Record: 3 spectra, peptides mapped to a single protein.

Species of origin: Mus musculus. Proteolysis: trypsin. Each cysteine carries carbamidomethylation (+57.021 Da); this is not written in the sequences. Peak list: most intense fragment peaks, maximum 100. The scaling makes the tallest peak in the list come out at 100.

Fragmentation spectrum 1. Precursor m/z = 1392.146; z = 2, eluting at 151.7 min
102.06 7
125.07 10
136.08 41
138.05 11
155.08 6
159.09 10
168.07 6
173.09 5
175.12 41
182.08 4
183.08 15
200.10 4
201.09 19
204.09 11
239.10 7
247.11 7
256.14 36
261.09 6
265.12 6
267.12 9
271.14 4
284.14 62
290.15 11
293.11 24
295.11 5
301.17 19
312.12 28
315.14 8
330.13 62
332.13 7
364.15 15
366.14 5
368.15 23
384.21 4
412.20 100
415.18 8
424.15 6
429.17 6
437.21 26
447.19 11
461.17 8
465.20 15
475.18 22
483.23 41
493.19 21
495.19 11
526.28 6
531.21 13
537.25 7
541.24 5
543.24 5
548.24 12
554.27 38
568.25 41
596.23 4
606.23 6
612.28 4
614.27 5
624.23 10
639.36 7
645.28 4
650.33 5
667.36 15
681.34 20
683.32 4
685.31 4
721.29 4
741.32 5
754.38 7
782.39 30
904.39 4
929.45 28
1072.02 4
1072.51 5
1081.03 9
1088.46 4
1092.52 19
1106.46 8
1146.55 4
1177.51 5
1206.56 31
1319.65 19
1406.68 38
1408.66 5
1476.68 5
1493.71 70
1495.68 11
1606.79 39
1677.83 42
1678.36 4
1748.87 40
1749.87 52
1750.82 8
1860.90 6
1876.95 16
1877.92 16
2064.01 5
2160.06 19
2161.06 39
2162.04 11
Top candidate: EAEYMPWQAALSSLNYFTLMFDR
Est. probability: 0.99
Peak labels:
m/z 102.06: a1
m/z 136.08: Y immonium
m/z 159.09: W immonium
m/z 173.09: a2
m/z 175.12: y1
m/z 183.08: b2-H2O
m/z 200.10: int QA
m/z 201.09: b2
m/z 256.14: int PW-CO
m/z 265.12: int EY-CO
m/z 267.12: int YM-CO
m/z 271.14: int QAA
m/z 284.14: int PW
m/z 290.15: y2
m/z 293.11: int EY
m/z 295.11: int YM
m/z 312.12: b3-H2O
m/z 315.14: int WQ
m/z 330.13: b3
m/z 364.15: int AEY
m/z 412.20: int PWQ
m/z 415.18: int MPW
m/z 424.15: int EYM
m/z 437.21: y3
m/z 465.20: a4
m/z 475.18: b4-H2O
m/z 483.23: int PWQA
m/z 493.19: b4
m/z 495.19: int AEYM
m/z 543.24: int MPWQ
m/z 554.27: int PWQAA
m/z 568.25: y4
m/z 596.23: a5
m/z 606.23: b5-H2O
m/z 624.23: b5
m/z 667.36: int PWQAAL
m/z 681.34: y5
m/z 721.29: b6
m/z 782.39: y6
m/z 929.45: y7
m/z 1072.02: y18-NH3++
m/z 1088.46: b9-H2O
m/z 1092.52: y8
m/z 1106.46: b9
m/z 1177.51: b10
m/z 1206.56: y9
m/z 1319.65: y10
m/z 1406.68: y11
m/z 1476.68: y12-NH3
m/z 1493.71: y12
m/z 1606.79: y13
m/z 1677.83: y14
m/z 1748.87: y15
m/z 1749.87: y15 isotope
m/z 2160.06: y18
m/z 2161.06: y18 isotope

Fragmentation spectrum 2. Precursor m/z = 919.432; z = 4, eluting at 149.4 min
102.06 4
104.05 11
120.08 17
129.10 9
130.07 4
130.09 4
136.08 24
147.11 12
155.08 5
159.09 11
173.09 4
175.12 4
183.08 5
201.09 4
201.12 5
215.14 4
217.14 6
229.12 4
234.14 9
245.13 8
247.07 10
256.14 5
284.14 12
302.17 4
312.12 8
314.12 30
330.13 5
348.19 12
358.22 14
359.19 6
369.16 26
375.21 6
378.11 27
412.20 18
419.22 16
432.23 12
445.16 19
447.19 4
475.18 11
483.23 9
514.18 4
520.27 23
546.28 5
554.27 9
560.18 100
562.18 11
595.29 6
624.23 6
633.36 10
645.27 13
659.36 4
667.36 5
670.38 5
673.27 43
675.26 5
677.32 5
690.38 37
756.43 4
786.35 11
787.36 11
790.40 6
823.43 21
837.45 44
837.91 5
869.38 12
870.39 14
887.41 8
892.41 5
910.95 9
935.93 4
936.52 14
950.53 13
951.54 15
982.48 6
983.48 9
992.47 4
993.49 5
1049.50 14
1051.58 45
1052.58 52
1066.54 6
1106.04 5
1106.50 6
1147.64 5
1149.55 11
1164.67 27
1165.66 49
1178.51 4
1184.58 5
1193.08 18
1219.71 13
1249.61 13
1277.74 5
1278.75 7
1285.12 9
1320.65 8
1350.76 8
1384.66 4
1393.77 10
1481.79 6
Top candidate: EAEYMPWQAALSSLNYFTLMFDRSEVYGPMK
Est. probability: 0.99
Peak labels:
m/z 102.06: a1
m/z 104.05: M immonium
m/z 120.08: F immonium
m/z 129.10: y1-H2O
m/z 130.09: y1-NH3
m/z 136.08: Y immonium
m/z 147.11: y1
m/z 159.09: W immonium
m/z 173.09: a2
m/z 183.08: b2-H2O
m/z 201.09: b2
m/z 312.12: b3-H2O
m/z 330.13: b3
m/z 359.19: int ALSS
m/z 375.21: y3
m/z 412.20: y7++
m/z 432.23: y4
m/z 475.18: b4-H2O
m/z 483.23: int PWQA
m/z 554.27: int PWQAA
m/z 595.29: y5
m/z 624.23: b5
m/z 667.36: int PWQAAL
m/z 677.32: y6-NH3
m/z 892.41: y8-H2O
m/z 910.95: y15++
m/z 983.48: y16-H2O++
m/z 992.47: y16++
m/z 1049.50: y17++
m/z 1066.54: y9
m/z 1106.04: y18++
m/z 1149.55: y19++
m/z 1193.08: y20++
m/z 1249.61: y21++
m/z 1285.12: y22++
m/z 1320.65: y23++
m/z 1384.66: y24++

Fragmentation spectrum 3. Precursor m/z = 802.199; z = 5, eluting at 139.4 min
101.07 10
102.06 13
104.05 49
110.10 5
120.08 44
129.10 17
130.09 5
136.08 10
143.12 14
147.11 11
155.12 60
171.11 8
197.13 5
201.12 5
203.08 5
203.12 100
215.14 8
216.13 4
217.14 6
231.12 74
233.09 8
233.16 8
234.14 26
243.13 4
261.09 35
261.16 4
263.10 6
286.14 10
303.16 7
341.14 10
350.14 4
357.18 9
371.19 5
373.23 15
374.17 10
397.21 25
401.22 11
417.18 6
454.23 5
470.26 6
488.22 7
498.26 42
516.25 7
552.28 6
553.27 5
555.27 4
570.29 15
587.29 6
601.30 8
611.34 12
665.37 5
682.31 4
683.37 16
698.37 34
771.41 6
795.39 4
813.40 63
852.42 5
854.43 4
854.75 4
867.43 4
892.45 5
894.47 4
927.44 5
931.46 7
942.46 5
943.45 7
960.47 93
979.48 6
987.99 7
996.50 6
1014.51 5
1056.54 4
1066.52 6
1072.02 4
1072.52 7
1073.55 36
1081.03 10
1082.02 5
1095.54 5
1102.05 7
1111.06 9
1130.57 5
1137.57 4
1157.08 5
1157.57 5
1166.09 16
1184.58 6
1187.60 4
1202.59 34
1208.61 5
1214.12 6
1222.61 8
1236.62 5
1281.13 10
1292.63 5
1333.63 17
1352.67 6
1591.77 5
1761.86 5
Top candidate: VMAVDALASSHPLSSPADEIKTPDQIMELFDSITYSK
Est. probability: 0.99
Peak labels:
m/z 101.07: Q immonium
m/z 102.06: E immonium
m/z 104.05: M immonium
m/z 120.08: F immonium
m/z 129.10: y1-H2O
m/z 130.09: y1-NH3
m/z 136.08: Y immonium
m/z 143.12: int AV-CO
m/z 147.11: y1
m/z 171.11: int AV
m/z 197.13: int IT-H2O
m/z 201.12: int LS
m/z 203.08: int MA
m/z 203.12: a2
m/z 215.14: int IT
m/z 216.13: y2-H2O
m/z 231.12: b2
m/z 233.09: int ME-CO
m/z 233.16: int LF-CO
m/z 234.14: y2
m/z 243.13: int EI
m/z 261.09: int ME
m/z 261.16: int LF
m/z 263.10: int FD
m/z 286.14: int AVD
m/z 341.14: int PDQ
m/z 350.14: int FDS
m/z 357.18: int DQI
m/z 371.19: int DALA
m/z 373.23: a4
m/z 374.17: int IME
m/z 397.21: y3
m/z 401.22: b4
m/z 417.18: int MAVD
m/z 454.23: int PDQI
m/z 488.22: int DQIM
m/z 498.26: y4
m/z 516.25: b5
m/z 587.29: b6
m/z 611.34: y5
m/z 698.37: y6
m/z 771.41: b8
m/z 795.39: y7-H2O
m/z 813.40: y7
m/z 854.43: b25+++
m/z 942.46: y8-H2O
m/z 960.47: y8
m/z 996.50: b20++
m/z 1073.55: y9
m/z 1102.05: b22-H2O++
m/z 1111.06: b22++
m/z 1184.58: y10-H2O
m/z 1202.59: y10
m/z 1281.13: b25++
m/z 1333.63: y11

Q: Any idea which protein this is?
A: Aminopeptidase N (Anpep, P97449).

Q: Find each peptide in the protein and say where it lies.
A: VMAVDALASSHPLSSPADEIKTPDQIMELFDSITYSK (442-478), EAEYMPWQAALSSLNYFTLMFDR (688-710), EAEYMPWQAALSSLNYFTLMFDRSEVYGPMK (688-718).

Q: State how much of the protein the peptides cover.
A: 7% coverage, from 68 of 966 residues.